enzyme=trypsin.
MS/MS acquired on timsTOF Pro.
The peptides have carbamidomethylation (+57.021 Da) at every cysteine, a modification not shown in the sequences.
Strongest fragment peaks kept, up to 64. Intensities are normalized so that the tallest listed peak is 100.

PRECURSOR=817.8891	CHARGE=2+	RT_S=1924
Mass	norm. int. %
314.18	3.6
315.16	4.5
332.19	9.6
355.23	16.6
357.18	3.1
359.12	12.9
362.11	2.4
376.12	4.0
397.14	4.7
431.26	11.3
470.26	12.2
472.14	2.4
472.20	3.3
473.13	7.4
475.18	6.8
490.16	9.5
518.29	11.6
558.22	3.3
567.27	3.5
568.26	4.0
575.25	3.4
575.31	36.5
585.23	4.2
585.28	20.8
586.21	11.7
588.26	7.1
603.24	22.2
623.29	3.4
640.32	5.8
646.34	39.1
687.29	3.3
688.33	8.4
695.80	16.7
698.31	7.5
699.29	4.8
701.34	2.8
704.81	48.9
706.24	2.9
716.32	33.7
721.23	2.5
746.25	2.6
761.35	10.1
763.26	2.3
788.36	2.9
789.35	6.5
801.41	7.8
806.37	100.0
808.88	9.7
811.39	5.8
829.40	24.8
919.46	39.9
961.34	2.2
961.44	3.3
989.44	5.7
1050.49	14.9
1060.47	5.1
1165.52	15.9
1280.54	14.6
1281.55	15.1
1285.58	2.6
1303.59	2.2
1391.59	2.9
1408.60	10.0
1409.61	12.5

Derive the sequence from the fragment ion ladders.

The neutral mass of the precursor (m/z 817.8891, 2+) is 1633.764 Da.

y series, C-terminal end first, starting from the mass of water plus a proton (19.018):
y(n) 332.19: +313.17 = residues not identified by this step
y(n) 431.26: +99.07 = V
y(n) 518.29: +87.03 = S
y(n) 575.31: +57.02 = G
y(n) 646.34: +71.03 = A
y(n) 806.37: +160.03 = C(+57.02)
y(n) 919.46: +113.09 = L/I
y(n) 1050.49: +131.03 = M
y(n) 1165.52: +115.03 = D
y(n) 1280.54: +115.02 = D
y(n) 1408.60: +128.06 = Q
Gap from the last y ion to MH+: 226.17 = possibly L/I + L/I

b series, N-terminal residue first, counted from a proton (1.007):
b(n) 355.23: +354.22 = residues not identified by this step
b(n) 470.26: +115.03 = D
b(n) 585.28: +115.02 = D
b(n) 716.32: +131.04 = M
b(n) 829.40: +113.08 = L/I
b(n) 989.44: +160.04 = C(+57.02)
b(n) 1060.47: +71.03 = A
b(n) 1303.59: +243.12 = a gap that may be D + K, or G + W, or R + S (this step gives no order)
Going from the last b ion to the whole peptide (MH+ minus water): 313.17 = residues not identified by this step

Together the steps give (226.17 Da)QDDMLCAGSV(313.17 Da), with each open stretch written as its mass. L = Leu or Ile.

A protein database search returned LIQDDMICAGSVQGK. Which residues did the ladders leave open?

LI weighs 226.168, for the gap of 226.17.
QGK weighs 313.175, for the gap of 313.17.
The peptide's calculated mass is 1633.780 Da.

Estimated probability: 0.99
What each peak is:
y3 332.19
y4 431.26
y5 518.29
y6 575.31
y7 646.34
y8 806.37
y9 919.46
y10 1050.49
y11 1165.52
y12 1280.54
y13 1408.60
y13++ 704.81
y14++ 761.35
b3 355.23
b4 470.26
b5 585.28
b6 716.32
b7 829.40
b8 989.44
b9 1060.47
b12 1303.59
y3-H2O 314.18
y3-NH3 315.16
y8-H2O 788.36
y8-NH3 789.35
y13-H2O++ 695.80
b5-H2O 567.27
b5-NH3 568.26
b6-H2O 698.31
b6-NH3 699.29
b7-H2O 811.39
b12-H2O 1285.58
a6 688.33
a7 801.41
a8 961.44
p-H2O++ 808.88
internal-QDD 359.12
internal-CAGS 376.12
internal-IQDD 472.20
internal-DDMI 475.18
internal-QDDM 490.16
y12 isotope 1281.55
y13 isotope 1409.61